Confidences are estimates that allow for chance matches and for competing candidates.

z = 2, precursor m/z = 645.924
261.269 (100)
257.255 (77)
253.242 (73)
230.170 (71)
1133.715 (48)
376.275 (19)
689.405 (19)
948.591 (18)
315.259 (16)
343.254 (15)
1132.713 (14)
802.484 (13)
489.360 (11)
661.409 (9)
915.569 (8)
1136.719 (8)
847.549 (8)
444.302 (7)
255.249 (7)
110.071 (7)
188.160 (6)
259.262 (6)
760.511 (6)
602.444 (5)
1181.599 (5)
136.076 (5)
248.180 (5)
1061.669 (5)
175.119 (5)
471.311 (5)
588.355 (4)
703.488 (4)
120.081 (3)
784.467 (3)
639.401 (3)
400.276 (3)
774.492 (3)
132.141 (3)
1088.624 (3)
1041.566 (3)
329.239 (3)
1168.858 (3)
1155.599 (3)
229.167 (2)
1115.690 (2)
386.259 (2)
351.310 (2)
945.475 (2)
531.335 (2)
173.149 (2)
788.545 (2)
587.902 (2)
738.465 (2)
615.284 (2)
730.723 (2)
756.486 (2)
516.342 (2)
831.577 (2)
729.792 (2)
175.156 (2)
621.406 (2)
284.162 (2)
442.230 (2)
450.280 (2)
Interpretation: (+229.16)-ITSGTILK(+229.16)
ID confidence: firm, 99%
Modified residues: a TMT 6/10/11-plex tag on the N-terminus and a TMT 6/10/11-plex tag on K8; Share of listed intensity explained: 35%; Cleavages seen: 7 of 7
Explained peaks: 230.170 cleaved tag, 315.259 a1, 343.254 b1, 376.275 y1, 444.302 b2, 489.360 y2, 531.335 b3, 588.355 b4, 602.444 y3, 661.409 a5, 689.405 b5, 703.488 y4, 760.511 y5, 774.492 a6, 802.484 b6, 847.549 y6, 915.569 b7, 948.591 y7

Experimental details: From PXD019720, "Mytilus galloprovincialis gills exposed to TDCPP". The sample material stems from Mytilus galloprovincialis. The protein sample was treated with trypsin for digestion. Spectra were acquired on LTQ Orbitrap Elite.